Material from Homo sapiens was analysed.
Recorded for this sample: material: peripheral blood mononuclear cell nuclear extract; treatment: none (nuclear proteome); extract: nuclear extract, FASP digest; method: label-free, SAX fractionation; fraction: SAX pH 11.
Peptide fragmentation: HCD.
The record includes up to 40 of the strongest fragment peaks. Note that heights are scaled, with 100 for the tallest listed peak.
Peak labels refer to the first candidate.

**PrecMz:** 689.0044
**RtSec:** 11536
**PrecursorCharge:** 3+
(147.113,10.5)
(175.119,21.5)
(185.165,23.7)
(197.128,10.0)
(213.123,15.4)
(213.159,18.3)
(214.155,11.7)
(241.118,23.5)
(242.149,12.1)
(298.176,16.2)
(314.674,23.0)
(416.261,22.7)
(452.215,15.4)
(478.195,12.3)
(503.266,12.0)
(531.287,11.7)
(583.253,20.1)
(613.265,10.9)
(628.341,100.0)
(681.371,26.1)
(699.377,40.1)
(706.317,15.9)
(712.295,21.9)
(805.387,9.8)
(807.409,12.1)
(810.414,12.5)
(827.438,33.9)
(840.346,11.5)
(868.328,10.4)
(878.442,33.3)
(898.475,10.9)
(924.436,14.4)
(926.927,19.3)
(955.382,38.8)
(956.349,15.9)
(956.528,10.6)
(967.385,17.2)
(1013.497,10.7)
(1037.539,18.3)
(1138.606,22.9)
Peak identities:
175.119 → y1
416.261 → y3
531.287 → y4
628.341 → y5
314.674 → y5++
699.377 → y6
827.438 → y7
898.475 → y8
1013.497 → y9
926.927 → y17++
213.159 → b2
681.371 → y6-H2O
810.414 → y7-NH3
185.165 → a2
214.155 → internal LQ-CO
242.149 → internal LQ
452.215 → internal PPAGE
583.253 → internal PPAGEM
Interpretation: VLPPAGEMEQDAQAPDLQR
Certainty: 0.99
PTMs: none
Formula: C87H141N25O31S
Calculated monoisotopic mass: 2063.9946 Da
Error: -1.6 ppm
Share of listed intensity explained: 54%
Protein match: 28S rRNA (cytosine(4447)-C(5))-methyltransferase (NOP2, P46087)
Order not shown by the fragments: V1-L2, P3-Q10, L17-Q18